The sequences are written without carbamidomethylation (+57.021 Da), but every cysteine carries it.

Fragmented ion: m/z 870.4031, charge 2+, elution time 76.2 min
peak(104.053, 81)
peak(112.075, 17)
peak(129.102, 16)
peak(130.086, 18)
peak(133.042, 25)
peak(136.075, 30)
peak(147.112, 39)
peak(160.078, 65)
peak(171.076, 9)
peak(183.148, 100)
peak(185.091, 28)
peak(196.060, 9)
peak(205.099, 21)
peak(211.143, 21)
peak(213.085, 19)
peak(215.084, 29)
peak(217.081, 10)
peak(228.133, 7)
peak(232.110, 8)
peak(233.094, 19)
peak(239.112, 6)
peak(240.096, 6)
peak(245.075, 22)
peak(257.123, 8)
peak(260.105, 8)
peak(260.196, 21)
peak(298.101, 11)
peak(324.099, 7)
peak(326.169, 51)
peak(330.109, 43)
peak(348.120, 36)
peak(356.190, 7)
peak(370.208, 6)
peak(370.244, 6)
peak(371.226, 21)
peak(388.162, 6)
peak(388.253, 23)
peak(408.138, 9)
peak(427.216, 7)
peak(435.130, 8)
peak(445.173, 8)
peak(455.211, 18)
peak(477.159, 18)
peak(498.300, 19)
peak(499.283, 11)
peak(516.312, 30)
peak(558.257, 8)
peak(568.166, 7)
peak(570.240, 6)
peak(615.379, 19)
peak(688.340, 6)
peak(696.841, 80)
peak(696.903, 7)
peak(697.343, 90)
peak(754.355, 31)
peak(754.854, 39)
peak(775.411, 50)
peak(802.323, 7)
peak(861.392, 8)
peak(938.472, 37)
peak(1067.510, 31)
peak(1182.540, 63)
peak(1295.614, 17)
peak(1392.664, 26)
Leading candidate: MTDPIDEYCVQQLK (99%)
Mods: only the fixed ones
Molecular formula: C74H118N18O26S2
Calculated monoisotopic mass: 1738.7906 Da
Matched intensity: 89%
Bonds covered: 12 of 13
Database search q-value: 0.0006
Source protein: Heat shock protein 90 (bma-hsp-90, A0A0H5S7Y7)
Stretches of unproven order: M1-T2
Annotation: immonium M (104.053), y1-H2O (129.102), y1-NH3 (130.086), immonium C(cam) (133.042), immonium Y (136.075), y1 (147.112), internal PI-CO (183.148), internal DP-CO (185.091), a2 (205.099), internal PI (211.143), internal DP (213.085), b2-H2O (215.084), internal TD (217.081), internal VQ (228.133), internal CV-CO (232.110), b2 (233.094), internal DE (245.075), internal QQ (257.123), internal CV (260.105), y2 (260.196), internal YC (324.099), internal DPI (326.169), b3-H2O (330.109), b3 (348.120), internal VQQ (356.190), internal QQL (370.208), y3-H2O (370.244), y3-NH3 (371.226), internal CVQ (388.162), y3 (388.253), internal DEY (408.138), internal TDPI (427.216), b4 (445.173), internal PIDE (455.211), y4-H2O (498.300), y4-NH3 (499.283), y4 (516.312), b5 (558.257), internal DEYC (568.166), y5 (615.379), y11^2+ (696.841), y11^2+ isotope (697.343), y12^2+ (754.355), y12^2+ isotope (754.854), y6 (775.411), b7 (802.323), precursor-H2O^2+ (861.392), y7 (938.472), y8 (1067.510), y9 (1182.540), y10 (1295.614), y11 (1392.664)

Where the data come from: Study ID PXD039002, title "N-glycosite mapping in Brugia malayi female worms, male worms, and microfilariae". Derived from Brugia malayi. Proteins were digested with trypsin. Acquired on Q Exactive with HCD.